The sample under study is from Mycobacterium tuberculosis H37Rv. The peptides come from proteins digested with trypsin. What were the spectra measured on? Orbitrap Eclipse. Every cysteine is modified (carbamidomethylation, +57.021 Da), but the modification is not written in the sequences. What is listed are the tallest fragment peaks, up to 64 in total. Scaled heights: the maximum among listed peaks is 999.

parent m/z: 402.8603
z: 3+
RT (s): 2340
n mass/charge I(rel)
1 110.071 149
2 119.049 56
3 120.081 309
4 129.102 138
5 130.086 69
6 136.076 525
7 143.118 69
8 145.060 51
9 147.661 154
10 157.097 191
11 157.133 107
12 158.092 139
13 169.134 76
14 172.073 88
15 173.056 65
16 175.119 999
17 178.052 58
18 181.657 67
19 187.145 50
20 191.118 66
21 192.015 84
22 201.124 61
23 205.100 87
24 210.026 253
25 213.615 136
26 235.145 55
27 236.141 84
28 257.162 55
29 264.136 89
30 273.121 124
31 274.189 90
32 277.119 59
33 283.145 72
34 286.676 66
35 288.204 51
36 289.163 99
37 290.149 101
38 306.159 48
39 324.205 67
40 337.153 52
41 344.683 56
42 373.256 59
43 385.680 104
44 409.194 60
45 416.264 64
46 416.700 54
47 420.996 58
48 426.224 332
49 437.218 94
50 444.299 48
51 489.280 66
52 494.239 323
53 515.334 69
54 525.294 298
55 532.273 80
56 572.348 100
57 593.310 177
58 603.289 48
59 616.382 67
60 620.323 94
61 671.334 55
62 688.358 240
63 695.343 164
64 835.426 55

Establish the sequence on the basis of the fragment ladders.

From precursor m/z 402.8603 and charge 3+, the neutral mass comes to 1205.559 Da.

y series, read from the C-terminus, beginning at water plus a proton (19.018):
y1 175.119: +156.101 = R
y2 289.163: +114.044 = N
y3 426.224: +137.061 = H
y4 525.294: +99.070 = V
y5 688.358: +163.064 = Y
y6 835.426: +147.068 = F
Subtracting the last y ion from MH+: 371.14 = unidentified residues

These singly charged ions give only part of the sequence: [371.14]FYVHNR.

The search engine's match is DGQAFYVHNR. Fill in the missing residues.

371.14 = DGQA (calculated 371.144)
Peptide mass: 1205.558 Da (calculated).

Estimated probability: 99%
Annotation:
175.119 → y(1)
289.163 → y(2)
426.224 → y(3)
213.615 → y(3)++
525.294 → y(4)
688.358 → y(5)
344.683 → y(5)++
835.426 → y(6)
173.056 → b(2)
158.092 → y(1)-NH3
409.194 → y(3)-NH3
205.100 → y(3)-NH3++
671.334 → y(5)-NH3
145.060 → a(2)
273.121 → a(3)
110.071 → imm H
120.081 → imm F
136.076 → imm Y